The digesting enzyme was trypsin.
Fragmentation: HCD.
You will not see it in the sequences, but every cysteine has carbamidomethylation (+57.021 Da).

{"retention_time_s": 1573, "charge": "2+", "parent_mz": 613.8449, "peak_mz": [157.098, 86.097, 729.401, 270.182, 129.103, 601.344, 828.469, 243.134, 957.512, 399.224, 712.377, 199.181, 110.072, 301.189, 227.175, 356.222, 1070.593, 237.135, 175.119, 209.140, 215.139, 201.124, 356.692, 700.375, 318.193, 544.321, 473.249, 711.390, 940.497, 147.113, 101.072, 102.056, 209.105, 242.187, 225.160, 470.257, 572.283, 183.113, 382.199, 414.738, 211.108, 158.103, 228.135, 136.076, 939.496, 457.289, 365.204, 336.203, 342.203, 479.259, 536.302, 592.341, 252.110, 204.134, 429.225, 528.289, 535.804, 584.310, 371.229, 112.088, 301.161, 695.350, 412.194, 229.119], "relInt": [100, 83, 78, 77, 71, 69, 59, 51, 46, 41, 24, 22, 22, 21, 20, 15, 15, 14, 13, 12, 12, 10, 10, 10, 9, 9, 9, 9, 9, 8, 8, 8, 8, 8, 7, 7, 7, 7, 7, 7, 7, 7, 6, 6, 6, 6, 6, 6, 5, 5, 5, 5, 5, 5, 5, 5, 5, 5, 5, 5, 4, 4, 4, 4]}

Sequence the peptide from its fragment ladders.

The precursor ion (m/z 613.8449, charge 2+) has a neutral mass of 1225.675 Da.

y series, read from the C-terminus, beginning at water plus a proton (19.018):
y1 147.113: +128.095 = K
y2 204.134: +57.021 = G
y3 301.189: +97.055 = P
y4 457.289: +156.100 = R
y5 544.321: +87.032 = S
y6 601.344: +57.023 = G
y7 729.401: +128.057 = Q
y8 828.469: +99.068 = V
y9 957.512: +129.043 = E
y10 1070.593: +113.081 = L/I
From the last y ion to the whole peptide (MH+): 156.09 = a gap that could be R, or G + V

Stepping through the b ions from the N-terminus, beginning from a proton (1.007):
b(n) 157.098: +156.091 = a gap that could be R, or G + V
b(n) 270.182: +113.084 = L/I
b(n) 399.224: +129.042 = E

Result: <gap 156.091>LEVQGSRPGK, incomplete where a mass is shown. Read L as L or I.

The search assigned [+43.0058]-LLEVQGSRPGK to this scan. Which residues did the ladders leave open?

[+43.0058]-L weighs 156.090, for the gap of 156.091.
Total: 1225.678 Da calculated, 1225.675 Da from the precursor.

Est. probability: 99%
Peak identities:
  147.113 y1
  204.134 y2
  301.189 y3
  457.289 y4
  544.321 y5
  601.344 y6
  729.401 y7
  365.204 y7^2+
  828.469 y8
  414.738 y8^2+
  957.512 y9
  479.259 y9^2+
  1070.593 y10
  535.804 y10^2+
  157.098 b1
  270.182 b2
  399.224 b3
  584.310 y6-NH3
  711.390 y7-H2O
  712.377 y7-NH3
  356.692 y7-NH3^2+
  939.496 y9-H2O
  470.257 y9-H2O^2+
  129.103 a1
  242.187 a2
  371.229 a3
  201.124 internal EV-CO
  211.108 internal EV-H2O
  215.139 internal LE-CO
  228.135 internal VQ
  229.119 internal EV
  243.134 internal LE
  301.161 internal GSR
  342.203 internal LEV
  86.097 imm. L/I
  101.072 imm. Q
  102.056 imm. E
  112.088 imm. R-NH3
  158.103 b1 M+1
  536.302 y10^2+ M+1